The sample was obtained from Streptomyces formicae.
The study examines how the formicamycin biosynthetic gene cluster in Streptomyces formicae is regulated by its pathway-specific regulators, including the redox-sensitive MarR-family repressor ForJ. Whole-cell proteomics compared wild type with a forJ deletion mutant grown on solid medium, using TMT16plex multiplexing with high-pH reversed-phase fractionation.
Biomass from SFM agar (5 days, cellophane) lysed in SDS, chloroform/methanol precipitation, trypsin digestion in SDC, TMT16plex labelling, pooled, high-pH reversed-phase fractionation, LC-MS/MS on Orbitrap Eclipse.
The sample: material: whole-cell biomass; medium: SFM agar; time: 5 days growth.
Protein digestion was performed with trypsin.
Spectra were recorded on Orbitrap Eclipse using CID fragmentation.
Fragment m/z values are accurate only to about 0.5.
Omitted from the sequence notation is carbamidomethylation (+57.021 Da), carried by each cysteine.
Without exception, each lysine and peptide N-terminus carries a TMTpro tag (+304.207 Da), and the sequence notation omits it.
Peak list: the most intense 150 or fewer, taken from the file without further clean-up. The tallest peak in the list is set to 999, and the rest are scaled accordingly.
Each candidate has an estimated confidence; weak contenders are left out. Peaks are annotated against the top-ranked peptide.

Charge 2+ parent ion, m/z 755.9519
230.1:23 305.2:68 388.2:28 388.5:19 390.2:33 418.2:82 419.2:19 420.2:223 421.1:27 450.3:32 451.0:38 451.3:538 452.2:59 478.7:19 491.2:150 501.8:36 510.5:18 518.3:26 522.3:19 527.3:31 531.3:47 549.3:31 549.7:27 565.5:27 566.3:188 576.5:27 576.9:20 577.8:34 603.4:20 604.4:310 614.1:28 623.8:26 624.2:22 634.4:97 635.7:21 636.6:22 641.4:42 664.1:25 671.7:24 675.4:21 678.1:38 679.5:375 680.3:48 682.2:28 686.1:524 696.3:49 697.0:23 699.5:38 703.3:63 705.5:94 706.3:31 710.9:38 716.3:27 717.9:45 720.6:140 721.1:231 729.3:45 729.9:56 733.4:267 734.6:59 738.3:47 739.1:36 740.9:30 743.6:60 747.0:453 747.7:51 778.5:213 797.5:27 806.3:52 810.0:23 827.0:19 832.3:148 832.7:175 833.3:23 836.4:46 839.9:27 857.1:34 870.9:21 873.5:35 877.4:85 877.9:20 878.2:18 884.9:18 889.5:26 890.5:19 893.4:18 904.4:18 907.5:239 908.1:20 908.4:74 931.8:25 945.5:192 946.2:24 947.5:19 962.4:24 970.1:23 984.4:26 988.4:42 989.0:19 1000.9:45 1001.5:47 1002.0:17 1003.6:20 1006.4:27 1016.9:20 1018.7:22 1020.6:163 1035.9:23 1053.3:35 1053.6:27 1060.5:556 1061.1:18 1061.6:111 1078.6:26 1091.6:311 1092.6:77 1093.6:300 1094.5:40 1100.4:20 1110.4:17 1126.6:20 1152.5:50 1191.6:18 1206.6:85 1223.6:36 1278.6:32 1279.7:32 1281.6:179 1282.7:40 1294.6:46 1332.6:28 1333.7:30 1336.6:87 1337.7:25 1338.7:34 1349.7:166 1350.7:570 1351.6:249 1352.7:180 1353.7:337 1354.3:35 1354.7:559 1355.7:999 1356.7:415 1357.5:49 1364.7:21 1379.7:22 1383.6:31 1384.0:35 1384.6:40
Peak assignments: 420.2 b1+ | 421.1 b1+ M+1 | 451.3 y1+ | 452.2 y1+ M+1 | 491.2 b2+ | 549.3 y2-NH3+ | 566.3 y2+ | 604.4 b3+ | 679.5 y3+ | 680.3 y3+ M+1 | 733.4 b4+ | 734.6 b4+ M+1 | 747.0 parent-H2O++ | 778.5 y4+ | 832.3 b5+ | 889.5 y5-H2O+ | 907.5 y5+ | 945.5 b6+ | 1020.6 y6+ | 1060.5 b7+ | 1091.6 y7+ | 1092.6 y7+ M+1
First choice: DAIEVLDK - confident, 99%
Modifications: only the fixed ones | Molecular formula: C55[13C]14H117N11[15N]4O21 | Theoretical neutral mass: 1509.8900 Da | Share of listed intensity explained: 34% | Cleavages seen: 7 of 7 | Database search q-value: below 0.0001 | Measured neutral mass: 1509.889 Da